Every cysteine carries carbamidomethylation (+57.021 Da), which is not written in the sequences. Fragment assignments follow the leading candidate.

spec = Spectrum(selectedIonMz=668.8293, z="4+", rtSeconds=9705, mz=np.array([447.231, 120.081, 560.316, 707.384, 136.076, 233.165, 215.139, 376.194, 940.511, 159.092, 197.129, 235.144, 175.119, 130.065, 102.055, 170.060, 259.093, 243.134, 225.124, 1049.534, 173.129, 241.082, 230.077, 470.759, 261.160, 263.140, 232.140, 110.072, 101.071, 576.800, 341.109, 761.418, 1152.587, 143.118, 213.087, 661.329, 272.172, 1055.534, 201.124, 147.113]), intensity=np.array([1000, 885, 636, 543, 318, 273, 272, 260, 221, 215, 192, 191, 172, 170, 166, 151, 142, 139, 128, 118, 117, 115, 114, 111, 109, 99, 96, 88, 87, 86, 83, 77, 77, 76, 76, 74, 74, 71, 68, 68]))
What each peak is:
- 175.119: y1
- 376.194: y3
- 447.231: y4
- 560.316: y5
- 707.384: y6
- 1049.534: y10
- 243.134: b2
- 225.124: b2-H2O
- 102.055: a1
- 215.139: a2
- 230.077: internal N[Deamidated]GG
- 233.165: internal LF-CO
- 241.082: internal EE-H2O
- 259.093: internal EE
- 261.160: internal LF
- 101.071: imm Q
- 110.072: imm H
- 120.081: imm F
- 159.092: imm W
Best hit: ELEEETGLHTGWIQN[Deamidated]GGLFIASNR
Estimated confidence: 90%
Modified residues: deamidation on N15; Elemental formula: C117H178N32O40; Precursor error: +0.1 ppm; Share of listed intensity explained: 69%; Cleavages seen: 7 of 23; Precursor neutral mass: 2671.288 Da; Order not shown by the fragments: E1-L2, E3-Q14, N15-L18, S22-N23

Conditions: The sample comes from Homo sapiens. Sample details: method: Q Exactive, LC-MS/MS. enzyme=trypsin. Peptide fragmentation: HCD.